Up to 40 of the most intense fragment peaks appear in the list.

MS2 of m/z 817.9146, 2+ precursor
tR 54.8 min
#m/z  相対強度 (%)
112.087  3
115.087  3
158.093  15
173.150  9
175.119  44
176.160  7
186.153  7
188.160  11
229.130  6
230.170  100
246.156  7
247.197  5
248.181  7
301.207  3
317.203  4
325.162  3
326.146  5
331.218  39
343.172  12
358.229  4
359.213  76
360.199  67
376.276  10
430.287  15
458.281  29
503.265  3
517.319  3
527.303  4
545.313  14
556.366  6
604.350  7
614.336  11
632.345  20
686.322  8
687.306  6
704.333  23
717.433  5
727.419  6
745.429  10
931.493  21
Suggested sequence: [TMT6plex]-EVSSLADQTDNAR
Posterior probability: 0.99
Next best: none close
Modified residues: a TMT 6/10/11-plex tag on the N-terminus | Chemical formula: C63[13C]4H112N19[15N]O27 | Monoisotopic mass: 1633.8110 Da | Mass error: +2.2 ppm | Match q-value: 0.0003 | Organism: Emiliania huxleyi | Observed mass: 1633.815 Da | Residues the ladder does not order: A6-D7, Q8-D10
Fragment matches:
175.119: y1
246.156: y2
360.199: y3
704.333: y6
359.213: b1
458.281: b2
545.313: b3
632.345: b4
745.429: b5
931.493: b7
158.093: y1-NH3
229.130: y2-NH3
343.172: y3-NH3
686.322: y6-H2O
687.306: y6-NH3
527.303: b3-H2O
614.336: b4-H2O
727.419: b5-H2O
331.218: a1
430.287: a2
517.319: a3
604.350: a4
717.433: a5
112.087: Imm-R-NH3
230.170: tag ion

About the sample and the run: Organism of origin: Emiliania huxleyi. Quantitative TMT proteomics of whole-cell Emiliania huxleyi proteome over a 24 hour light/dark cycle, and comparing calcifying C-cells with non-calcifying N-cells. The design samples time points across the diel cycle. The protein sample was treated with trypsin for digestion. Mass spectrometer: Q Exactive HF. Fragmentation method: HCD.